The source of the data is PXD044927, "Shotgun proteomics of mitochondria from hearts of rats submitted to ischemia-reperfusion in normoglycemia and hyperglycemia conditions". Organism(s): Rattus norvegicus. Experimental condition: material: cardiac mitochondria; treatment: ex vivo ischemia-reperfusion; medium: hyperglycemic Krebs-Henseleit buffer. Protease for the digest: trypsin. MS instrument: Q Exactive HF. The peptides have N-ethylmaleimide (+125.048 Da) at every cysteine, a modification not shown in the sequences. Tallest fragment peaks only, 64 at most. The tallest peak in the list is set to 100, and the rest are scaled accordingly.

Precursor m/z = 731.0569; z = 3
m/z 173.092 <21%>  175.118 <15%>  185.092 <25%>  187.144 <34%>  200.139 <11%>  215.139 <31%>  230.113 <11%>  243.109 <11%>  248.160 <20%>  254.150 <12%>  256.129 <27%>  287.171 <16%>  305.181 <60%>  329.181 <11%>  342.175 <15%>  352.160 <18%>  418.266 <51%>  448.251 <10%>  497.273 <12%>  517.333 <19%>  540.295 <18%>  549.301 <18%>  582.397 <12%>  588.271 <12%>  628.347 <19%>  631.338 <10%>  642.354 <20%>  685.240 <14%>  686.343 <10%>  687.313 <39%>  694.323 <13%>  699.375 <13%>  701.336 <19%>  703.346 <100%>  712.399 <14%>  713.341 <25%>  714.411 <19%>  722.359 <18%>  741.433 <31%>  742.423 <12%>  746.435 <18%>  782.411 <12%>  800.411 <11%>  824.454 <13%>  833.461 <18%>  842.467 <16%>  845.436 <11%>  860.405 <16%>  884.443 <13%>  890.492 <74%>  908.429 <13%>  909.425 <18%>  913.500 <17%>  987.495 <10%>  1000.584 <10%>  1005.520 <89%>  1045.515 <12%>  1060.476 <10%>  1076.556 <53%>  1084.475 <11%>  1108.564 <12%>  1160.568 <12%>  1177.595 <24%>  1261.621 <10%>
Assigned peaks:
248.160 → y2 +TK
305.181 → y3 +G
418.266 → y4 +I
517.333 → y5 +V
746.435 → y7 +TQ
833.461 → y8 +S
890.492 → y9 +G
1005.520 → y10 +D
1076.556 → y11 +A
1177.595 → y12 +T
215.139 → b2 +IT
642.354 → b6
741.433 → b7 +V
842.467 → b8 +T
913.500 → b9 +A
287.171 → y3-H2O
987.495 → y10-H2O
1160.568 → y12-NH3
1261.621 → y13-NH3
254.150 → b3-H2O
497.273 → b5-NH3
824.454 → b8-H2O
448.251 → b9-H2O²⁺
549.301 → b11-H2O²⁺
187.144 → a2
173.092 → int(TA)
230.113 → int(TQ)
243.109 → int(NQ)
329.181 → int(QVT)
342.175 → int(NQV)
Leading candidate: ITGKNQVTATTADGSTQVIGTK - 99%
Modified residues: none
Elemental formula: C91H159N27O35
Calculated mass: 2190.1492 Da
Precursor error: -0.1 ppm
Backbone bonds with an ion: 15 of 21
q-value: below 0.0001
Protein: Dihydrolipoyl dehydrogenase, mitochondrial (Dld, Q6P6R2)
Species: Rattus norvegicus
Precursor neutral mass: 2190.149 Da
Stretches of unproven order: I1-T2, G3-Q6, T16-Q17, T21-K22